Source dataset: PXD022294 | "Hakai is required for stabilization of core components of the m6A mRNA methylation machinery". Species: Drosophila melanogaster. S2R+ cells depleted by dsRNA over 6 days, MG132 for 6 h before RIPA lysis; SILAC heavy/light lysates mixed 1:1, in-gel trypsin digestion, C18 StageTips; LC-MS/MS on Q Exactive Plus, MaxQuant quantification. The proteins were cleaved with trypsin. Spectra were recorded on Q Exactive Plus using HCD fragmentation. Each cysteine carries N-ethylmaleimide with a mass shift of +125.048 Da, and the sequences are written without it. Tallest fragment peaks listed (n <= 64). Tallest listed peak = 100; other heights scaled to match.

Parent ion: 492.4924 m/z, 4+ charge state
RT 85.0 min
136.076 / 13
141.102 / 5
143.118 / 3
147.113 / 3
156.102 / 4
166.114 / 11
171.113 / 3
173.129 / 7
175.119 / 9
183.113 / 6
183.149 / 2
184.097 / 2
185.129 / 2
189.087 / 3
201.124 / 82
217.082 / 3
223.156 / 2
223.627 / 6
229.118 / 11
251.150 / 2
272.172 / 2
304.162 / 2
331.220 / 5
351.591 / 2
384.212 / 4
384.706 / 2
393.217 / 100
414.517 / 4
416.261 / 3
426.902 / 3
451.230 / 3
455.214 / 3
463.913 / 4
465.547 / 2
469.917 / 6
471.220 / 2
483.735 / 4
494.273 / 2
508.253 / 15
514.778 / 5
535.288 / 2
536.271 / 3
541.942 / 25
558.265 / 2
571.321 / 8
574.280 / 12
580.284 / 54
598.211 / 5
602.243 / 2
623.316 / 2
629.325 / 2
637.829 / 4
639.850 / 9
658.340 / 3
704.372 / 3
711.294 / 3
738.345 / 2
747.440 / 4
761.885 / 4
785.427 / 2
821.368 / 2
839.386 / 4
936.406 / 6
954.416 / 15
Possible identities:
1. DLDTDEHIKDPIEDRR 99%
Elemental formula: C81H131N25O32 | Calculated monoisotopic mass: 1965.9392 Da | Precursor error: +0.7 ppm | Matched intensity: 69% | Cleavages seen: 11 of 15 | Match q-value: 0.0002 | Observed mass: 1965.940 Da | Order not shown by the fragments: D1-L2, K9-D10, P11-E13
What each peak is:
| m/z | ion |
|---|---|
| 166.114 | y2 2+ |
| 175.119 | y1 |
| 189.087 | int. DT-CO |
| 201.124 | a2 |
| 217.082 | int. DT |
| 223.156 | int. HI-CO |
| 223.627 | y3 2+ |
| 229.118 | b2 |
| 251.150 | int. HI |
| 331.220 | y2 |
| 384.212 | y6-H2O 2+ |
| 384.706 | y6-NH3 2+ |
| 393.217 | y6 2+ |
| 426.902 | y10 3+ |
| 455.214 | int. DPIE |
| 469.917 | y11 3+ |
| 494.273 | int. HIKD |
| 514.778 | y8 2+ |
| 541.942 | y13 3+ |
| 558.265 | y4-NH3 |
| 571.321 | y9 2+ |
| 580.284 | y14 3+ |
| 639.850 | y10 2+ |
| 704.372 | y11 2+ |
| 761.885 | y12 2+ |
| 785.427 | y6 |